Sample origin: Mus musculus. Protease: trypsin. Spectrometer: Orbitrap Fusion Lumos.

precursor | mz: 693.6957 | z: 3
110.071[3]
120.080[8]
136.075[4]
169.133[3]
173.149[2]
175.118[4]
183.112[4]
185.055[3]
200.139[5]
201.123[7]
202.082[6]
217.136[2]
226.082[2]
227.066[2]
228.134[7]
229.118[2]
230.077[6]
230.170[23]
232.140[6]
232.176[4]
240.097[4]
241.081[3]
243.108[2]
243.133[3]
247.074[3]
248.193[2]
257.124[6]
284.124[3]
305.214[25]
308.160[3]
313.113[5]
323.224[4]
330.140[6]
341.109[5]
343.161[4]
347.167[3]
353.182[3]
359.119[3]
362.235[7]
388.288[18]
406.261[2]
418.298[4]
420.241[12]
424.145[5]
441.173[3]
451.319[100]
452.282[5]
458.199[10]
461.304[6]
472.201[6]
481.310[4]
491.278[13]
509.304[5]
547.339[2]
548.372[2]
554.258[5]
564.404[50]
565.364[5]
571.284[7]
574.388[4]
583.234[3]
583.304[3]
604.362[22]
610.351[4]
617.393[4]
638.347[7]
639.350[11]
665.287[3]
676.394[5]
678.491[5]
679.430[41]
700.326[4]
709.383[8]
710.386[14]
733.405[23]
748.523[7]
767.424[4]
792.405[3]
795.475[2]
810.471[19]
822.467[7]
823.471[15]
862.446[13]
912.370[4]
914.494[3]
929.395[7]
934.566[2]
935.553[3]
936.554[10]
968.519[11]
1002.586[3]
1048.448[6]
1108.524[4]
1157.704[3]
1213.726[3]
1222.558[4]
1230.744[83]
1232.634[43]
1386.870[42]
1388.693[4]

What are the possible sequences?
{"SNQQLENDLNLMDIK[+304.2071]": 0.99}

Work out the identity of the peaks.
ion	m/z
b2-NH3	185.055
b2	202.082
intact tag	305.214
b3-NH3	313.113
b3	330.140
internal END-H2O	341.109
internal NDL	343.161
internal END	359.119
b4-NH3	441.173
y1	451.319
b4	458.199
internal LEND	472.201
b5-NH3	554.258
y2	564.404
b5	571.284
y3	679.430
b6	700.326
y4	810.471
b8-NH3	912.370
b8	929.395

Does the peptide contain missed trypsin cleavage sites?
No missed cleavages.

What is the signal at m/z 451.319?
The peak at m/z 451.319 is assigned to y1, which represents the last residue (K), charge 1+.